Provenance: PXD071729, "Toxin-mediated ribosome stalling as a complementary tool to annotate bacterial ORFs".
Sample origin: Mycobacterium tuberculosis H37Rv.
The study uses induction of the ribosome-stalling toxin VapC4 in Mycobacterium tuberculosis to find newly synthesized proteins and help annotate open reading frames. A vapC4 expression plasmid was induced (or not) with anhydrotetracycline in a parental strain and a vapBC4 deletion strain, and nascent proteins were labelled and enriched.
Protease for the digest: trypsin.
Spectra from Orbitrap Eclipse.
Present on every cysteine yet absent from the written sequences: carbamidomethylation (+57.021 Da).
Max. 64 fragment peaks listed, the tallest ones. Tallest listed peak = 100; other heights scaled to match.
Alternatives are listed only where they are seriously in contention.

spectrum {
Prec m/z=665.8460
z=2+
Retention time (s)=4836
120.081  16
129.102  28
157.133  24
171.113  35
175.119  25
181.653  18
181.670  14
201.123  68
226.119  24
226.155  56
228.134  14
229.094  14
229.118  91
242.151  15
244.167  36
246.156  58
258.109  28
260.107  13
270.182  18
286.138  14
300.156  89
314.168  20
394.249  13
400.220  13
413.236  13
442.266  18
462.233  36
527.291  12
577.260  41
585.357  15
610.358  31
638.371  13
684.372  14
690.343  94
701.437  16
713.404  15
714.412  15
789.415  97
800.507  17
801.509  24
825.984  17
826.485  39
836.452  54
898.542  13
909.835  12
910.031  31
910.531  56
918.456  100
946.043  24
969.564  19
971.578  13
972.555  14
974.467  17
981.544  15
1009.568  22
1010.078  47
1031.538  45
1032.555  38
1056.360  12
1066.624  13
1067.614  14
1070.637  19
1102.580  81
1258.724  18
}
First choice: VEALEVLDTDAR
Probability: 99%
Formula: C56H95N15O22 | Calculated monoisotopic mass: 1329.6776 Da | Precursor error: -0.1 ppm | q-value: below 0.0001
Ions assigned: y1 at 175.119, a2 at 201.123, b2 at 229.118, y2 at 246.156, b3 at 300.156, b4 at 413.236, y4 at 462.233, y5 at 577.260, y6 at 690.343, y7 at 789.415, y8 at 918.456, y9 at 1031.538, y10 at 1102.580